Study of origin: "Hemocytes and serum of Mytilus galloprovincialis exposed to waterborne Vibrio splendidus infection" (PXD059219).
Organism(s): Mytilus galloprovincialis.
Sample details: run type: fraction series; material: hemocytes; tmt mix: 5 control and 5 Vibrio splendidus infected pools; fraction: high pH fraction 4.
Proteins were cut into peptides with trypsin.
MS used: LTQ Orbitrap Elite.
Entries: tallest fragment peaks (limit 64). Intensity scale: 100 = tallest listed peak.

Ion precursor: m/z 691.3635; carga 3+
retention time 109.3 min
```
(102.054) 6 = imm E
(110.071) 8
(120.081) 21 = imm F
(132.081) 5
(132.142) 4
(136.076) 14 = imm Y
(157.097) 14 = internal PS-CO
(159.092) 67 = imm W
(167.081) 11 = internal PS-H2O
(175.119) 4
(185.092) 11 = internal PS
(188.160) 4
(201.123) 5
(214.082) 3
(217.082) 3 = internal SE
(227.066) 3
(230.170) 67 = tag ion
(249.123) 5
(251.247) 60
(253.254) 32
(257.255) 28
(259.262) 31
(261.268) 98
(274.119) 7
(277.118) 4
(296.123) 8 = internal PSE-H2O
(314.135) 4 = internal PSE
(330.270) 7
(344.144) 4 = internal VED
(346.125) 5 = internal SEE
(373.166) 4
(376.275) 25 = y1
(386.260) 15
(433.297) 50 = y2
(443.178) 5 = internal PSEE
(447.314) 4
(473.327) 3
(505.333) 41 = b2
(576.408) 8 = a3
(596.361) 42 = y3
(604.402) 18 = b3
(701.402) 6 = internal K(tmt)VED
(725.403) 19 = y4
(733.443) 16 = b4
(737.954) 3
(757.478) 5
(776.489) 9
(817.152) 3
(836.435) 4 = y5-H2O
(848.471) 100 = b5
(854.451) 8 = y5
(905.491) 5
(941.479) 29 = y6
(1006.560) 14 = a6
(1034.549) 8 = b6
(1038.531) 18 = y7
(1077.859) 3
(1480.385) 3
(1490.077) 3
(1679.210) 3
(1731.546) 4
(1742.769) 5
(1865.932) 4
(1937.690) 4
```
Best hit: FK(tmt)VEDWPSEEYGK(tmt) [99%]
Modifications: a TMT 6/10/11-plex tag on K2 and a TMT 6/10/11-plex tag on K13; Elemental formula: C91[13C]8H144N18[15N]2O28; Monoisotopic mass: 2071.0668 Da; Precursor mass error: +0.9 ppm; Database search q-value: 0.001; Species: Mytilus galloprovincialis; Residues whose order the peaks leave open: F1-K2